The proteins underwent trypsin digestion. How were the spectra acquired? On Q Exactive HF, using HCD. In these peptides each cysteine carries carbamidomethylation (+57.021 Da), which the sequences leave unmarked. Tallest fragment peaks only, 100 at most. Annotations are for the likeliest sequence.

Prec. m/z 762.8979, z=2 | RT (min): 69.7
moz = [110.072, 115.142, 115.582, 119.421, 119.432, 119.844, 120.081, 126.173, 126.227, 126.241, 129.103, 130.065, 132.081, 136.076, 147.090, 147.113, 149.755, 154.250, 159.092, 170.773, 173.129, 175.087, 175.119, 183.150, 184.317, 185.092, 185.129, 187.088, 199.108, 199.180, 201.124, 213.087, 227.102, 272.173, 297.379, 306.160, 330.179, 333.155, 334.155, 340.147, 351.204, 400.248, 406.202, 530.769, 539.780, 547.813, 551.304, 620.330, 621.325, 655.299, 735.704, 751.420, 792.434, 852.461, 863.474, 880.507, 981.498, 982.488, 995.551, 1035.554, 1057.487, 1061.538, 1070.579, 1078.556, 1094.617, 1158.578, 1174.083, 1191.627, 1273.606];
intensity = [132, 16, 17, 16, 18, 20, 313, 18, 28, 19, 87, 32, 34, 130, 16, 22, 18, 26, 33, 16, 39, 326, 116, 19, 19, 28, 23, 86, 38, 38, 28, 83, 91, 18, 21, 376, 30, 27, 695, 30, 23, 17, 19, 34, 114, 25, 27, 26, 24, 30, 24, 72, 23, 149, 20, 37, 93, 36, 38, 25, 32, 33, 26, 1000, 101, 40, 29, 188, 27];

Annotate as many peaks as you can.
175.119 is y1, 751.420 is y6, 852.461 is y7, 981.498 is y8, 1078.556 is y9, 539.780 is y9++, 1191.627 is y10, 334.155 is b2, 1061.538 is y9-NH3, 530.769 is y9-H2O++, 306.160 is a2, 173.129 is int SI-CO, 199.108 is int PE-CO, 201.124 is int SI, 227.102 is int PE, 120.081 is Imm-F, 159.092 is Imm-W

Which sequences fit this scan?
- FWLPETSIQTFR (0.99)

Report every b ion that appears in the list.
b2.